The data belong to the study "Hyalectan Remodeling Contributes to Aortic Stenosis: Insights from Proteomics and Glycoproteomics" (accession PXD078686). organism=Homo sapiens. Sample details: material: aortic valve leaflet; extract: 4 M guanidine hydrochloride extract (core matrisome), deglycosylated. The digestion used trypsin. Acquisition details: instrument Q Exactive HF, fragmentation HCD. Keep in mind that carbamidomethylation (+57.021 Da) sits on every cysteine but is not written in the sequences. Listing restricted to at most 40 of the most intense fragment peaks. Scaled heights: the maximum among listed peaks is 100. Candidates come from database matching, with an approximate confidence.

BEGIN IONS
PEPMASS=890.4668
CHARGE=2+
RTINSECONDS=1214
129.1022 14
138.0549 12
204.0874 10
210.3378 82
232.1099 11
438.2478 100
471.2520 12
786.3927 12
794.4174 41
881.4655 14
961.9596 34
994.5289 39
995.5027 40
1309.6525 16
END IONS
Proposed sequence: VGGKESEVTVGGLEPGHK
Match confidence: 60%
Peak labels: y4 at 438.25 | y8 at 794.42 | y10 at 994.53 | y13 at 1309.65 | b5 at 471.25 | b8 at 786.39 | a2 at 129.10 | precursor-H2O^2+ at 881.47